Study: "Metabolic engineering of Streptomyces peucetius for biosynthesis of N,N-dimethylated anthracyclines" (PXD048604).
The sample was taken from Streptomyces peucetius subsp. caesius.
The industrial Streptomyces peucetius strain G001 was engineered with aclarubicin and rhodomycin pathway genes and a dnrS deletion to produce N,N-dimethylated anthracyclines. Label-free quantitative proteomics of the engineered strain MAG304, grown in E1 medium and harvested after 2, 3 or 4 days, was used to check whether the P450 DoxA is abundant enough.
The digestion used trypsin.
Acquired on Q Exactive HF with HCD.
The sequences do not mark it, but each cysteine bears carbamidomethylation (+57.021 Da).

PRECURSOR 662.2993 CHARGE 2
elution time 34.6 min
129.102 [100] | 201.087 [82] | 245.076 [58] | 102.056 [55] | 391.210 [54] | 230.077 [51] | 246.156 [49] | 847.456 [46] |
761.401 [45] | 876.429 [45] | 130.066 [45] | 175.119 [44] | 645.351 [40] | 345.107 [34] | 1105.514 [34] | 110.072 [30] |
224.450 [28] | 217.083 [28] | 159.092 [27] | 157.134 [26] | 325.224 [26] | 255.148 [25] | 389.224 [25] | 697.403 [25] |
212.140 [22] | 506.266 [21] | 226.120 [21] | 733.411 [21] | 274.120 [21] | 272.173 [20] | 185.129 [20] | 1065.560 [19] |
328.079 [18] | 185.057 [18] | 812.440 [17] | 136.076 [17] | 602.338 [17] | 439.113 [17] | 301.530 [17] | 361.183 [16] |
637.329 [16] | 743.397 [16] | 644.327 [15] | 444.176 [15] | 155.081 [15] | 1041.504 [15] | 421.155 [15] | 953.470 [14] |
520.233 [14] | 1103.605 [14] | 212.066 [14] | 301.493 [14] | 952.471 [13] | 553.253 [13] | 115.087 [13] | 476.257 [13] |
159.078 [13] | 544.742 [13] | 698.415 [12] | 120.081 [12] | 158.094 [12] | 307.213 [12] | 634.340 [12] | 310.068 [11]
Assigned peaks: 389.224 b3; 476.257 b4; 761.401 b6; 876.429 b7; 1105.514 b9; 553.253 b9++; 201.087 y2-H2O; 325.224 b3-CH4SO; 644.327 b5-H2O; 697.403 b6-CH4SO; 743.397 b6-H2O; 1041.504 b9-CH4SO; 544.742 b9-NH3++; 733.411 a6; 102.056 imm E; 159.092 imm W
Possible peptides:
* KLM(+15.99)SWVDNDEA (0.99)
PTMs: oxidation on M3; Formula: C56H86N14O21S; Mass error: +2.1 ppm; Share of listed intensity explained: 28%; Backbone bonds with an ion: 5 of 10; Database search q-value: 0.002; Taxon: Streptomyces peucetius; Observed mass: 1322.584 Da; Stretches of unproven order: K1-M3, W5-V6, N8-D9, E10-A11